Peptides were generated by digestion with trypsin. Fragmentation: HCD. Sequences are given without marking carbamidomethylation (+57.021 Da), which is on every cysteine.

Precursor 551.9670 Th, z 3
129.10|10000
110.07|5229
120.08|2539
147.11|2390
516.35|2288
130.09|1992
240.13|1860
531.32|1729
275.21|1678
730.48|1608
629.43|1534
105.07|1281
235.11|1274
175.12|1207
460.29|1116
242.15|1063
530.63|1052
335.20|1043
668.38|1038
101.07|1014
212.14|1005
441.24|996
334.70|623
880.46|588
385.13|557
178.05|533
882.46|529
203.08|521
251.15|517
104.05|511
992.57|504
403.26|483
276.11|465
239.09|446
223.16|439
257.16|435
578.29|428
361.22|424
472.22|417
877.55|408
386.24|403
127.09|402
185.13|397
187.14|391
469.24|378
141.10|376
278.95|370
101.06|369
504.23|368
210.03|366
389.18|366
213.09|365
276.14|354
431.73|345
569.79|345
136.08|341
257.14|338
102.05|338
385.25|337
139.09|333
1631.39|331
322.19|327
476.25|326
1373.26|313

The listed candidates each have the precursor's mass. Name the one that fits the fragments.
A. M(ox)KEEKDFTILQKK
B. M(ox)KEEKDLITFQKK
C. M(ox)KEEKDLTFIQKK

Option A, M(ox)KEEKDFTILQKK. b and y ions that find a matching peak: 10 for A, 7 for B and 8 for C.

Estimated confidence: secure, 99%
Fragment ions: y1 +K = 147.11 | y2 +K = 275.21 | y3 +Q = 403.26 | y4 +L = 516.35 | y5 +I = 629.43 | y6 +T = 730.48 | y7 +F = 877.55 | y8 +D = 992.57 | b2 +M(ox)K = 276.14 | b6 2+ = 389.18 | y1-H2O = 129.10 | y1-NH3 = 130.09 | y3-H2O = 385.25 | y3-NH3 = 386.24 | b2-CH4SO = 212.14 | b8-H2O 2+ = 504.23 | precursor-CH4SO 3+ = 530.63 | imm Q = 101.07 | imm E = 102.05 | imm M = 104.05 | imm F = 120.08